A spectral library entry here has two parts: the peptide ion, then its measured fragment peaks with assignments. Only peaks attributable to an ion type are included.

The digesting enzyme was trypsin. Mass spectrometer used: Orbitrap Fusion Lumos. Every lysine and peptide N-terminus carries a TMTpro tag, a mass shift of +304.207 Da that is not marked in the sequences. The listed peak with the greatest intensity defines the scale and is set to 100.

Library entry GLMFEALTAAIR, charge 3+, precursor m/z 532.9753
```text
{120.080, 49} (Imm-F)
{175.119, 10} (y1)
{359.240, 12} (y3)
{362.236, 11} (b1)
{430.276, 25} (y4)
{447.325, 16} (a2)
{475.319, 61} (b2)
{531.323, 55} (y5)
{578.366, 14} (a3)
{606.360, 100} (b3)
{644.408, 39} (y6)
{715.444, 41} (y7)
{725.433, 10} (a4)
{753.429, 27} (b4)
{844.484, 11} (y8)
{882.472, 28} (b5)
{953.508, 14} (b6)
```
Probability correct: 99%

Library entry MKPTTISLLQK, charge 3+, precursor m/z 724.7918
```text
{281.678, 2} (y2-NH3++)
{305.213, 25} (whole tag)
{346.734, 3} (y3++)
{408.260, 8} (a1)
{434.781, 41} (b2++)
{436.254, 29} (b1)
{451.319, 63} (y1)
{533.831, 20} (b4++)
{561.367, 8} (y2-H2O)
{562.349, 31} (y2-NH3)
{575.351, 11} (b5-H2O++)
{579.377, 67} (y2)
{584.355, 52} (b5++)
{631.891, 10} (b6-H2O++)
{640.897, 48} (b6++)
{675.408, 42} (b7-H2O++)
{684.412, 100} (b7++)
{692.461, 65} (y3)
{719.116, 13} (p-NH3+++)
{731.950, 47} (b8-H2O++)
{740.954, 56} (b8++)
{797.497, 26} (b9++)
{805.547, 17} (y4)
{861.530, 9} (b10++)
{868.556, 25} (b2)
{892.576, 47} (y5)
{1106.705, 5} (y7)
{1149.688, 5} (b5-H2O)
{1167.704, 5} (b5)
{1280.791, 7} (b6)
{1286.801, 3} (y9-H2O)
{1304.806, 31} (y9)
{1367.824, 5} (b7)
{1452.906, 2} (a8)
{1480.907, 6} (b8)
{1575.986, 3} (b9-H2O)
{1593.990, 8} (b9)
{1722.043, 2} (b10)
```
Probability correct: 99%

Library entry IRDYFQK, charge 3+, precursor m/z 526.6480
```text
{120.081, 49} (Imm-F)
{136.075, 47} (Imm-Y)
{281.678, 9} (y2-NH3++)
{287.706, 10} (b2++)
{305.214, 93} (whole tag)
{345.217, 47} (b3++)
{390.304, 16} (a1)
{418.299, 28} (b1)
{451.321, 100} (y1)
{562.354, 26} (y2-NH3)
{564.312, 25} (b6++)
{579.376, 36} (y2)
{672.403, 75} (b3-NH3)
{689.426, 12} (b3)
{835.466, 39} (b4-NH3)
{889.509, 12} (y4)
{971.571, 13} (a5)
{982.533, 12} (b5-NH3)
{999.557, 17} (b5)
{1004.542, 12} (y5)
{1099.626, 10} (a6)
{1127.619, 20} (b6)
```
Probability correct: 95%